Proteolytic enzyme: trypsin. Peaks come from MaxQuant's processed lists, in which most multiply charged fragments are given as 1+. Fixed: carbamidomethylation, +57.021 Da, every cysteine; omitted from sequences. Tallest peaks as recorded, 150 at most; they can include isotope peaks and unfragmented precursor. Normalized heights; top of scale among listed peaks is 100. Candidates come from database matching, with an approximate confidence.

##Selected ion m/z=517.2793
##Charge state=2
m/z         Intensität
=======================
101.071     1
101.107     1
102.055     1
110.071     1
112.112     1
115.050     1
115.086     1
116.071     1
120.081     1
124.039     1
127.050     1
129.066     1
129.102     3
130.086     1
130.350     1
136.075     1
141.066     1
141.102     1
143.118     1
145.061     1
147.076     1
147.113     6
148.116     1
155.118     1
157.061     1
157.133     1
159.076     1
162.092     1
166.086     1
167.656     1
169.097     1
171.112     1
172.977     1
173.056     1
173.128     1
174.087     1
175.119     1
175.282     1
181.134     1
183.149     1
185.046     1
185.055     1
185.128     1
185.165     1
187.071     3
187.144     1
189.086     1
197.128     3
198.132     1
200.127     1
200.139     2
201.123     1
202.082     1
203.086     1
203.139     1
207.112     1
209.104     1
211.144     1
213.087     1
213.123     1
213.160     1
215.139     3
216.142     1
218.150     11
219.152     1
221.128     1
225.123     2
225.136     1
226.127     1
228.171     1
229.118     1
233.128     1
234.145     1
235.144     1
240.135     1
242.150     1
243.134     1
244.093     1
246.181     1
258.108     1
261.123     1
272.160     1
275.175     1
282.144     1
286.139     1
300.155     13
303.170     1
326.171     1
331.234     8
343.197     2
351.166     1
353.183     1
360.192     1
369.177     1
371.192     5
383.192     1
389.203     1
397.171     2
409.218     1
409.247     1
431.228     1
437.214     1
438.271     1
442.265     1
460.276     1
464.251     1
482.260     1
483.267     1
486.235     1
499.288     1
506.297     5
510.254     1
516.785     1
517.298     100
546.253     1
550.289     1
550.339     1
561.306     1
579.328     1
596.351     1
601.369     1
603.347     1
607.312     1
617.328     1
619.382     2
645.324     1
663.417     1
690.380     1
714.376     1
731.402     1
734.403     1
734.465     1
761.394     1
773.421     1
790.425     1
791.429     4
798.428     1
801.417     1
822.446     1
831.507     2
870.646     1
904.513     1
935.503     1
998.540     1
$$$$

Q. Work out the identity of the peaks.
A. {"147.11": "y1 +K", "246.18": "y2 +V", "409.25": "y3 +Y", "506.30": "y4 +P", "619.38": "y5 +L", "734.40": "y6 +D", "791.43": "y7 +G", "904.51": "y8 +L", "243.13": "b2 +EL", "300.16": "b3 +G", "129.10": "y1-H2O", "130.09": "y1-NH3", "228.17": "y2-H2O", "773.42": "y7-H2O", "225.12": "b2-H2O", "282.14": "b3-H2O", "397.17": "b4-H2O", "510.25": "b5-H2O", "607.31": "b6-H2O", "102.06": "a1", "215.14": "a2", "272.16": "a3", "143.12": "internal LG-CO", "145.06": "internal GD-CO", "171.11": "internal LG", "173.06": "internal GD", "183.15": "internal LP-CO", "201.12": "internal DL-CO", "211.14": "internal LP", "229.12": "internal DL", "233.13": "internal PY-CO", "261.12": "internal PY", "286.14": "internal LGD", "326.17": "internal DLP", "360.19": "internal PYV", "383.19": "internal GDLP", "101.11": "imm(K)", "136.08": "imm(Y)", "148.12": "y1 13C", "216.14": "a2 13C", "226.13": "b2-H2O 13C"}

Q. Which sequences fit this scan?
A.
1. ELGDLPYVK - 99%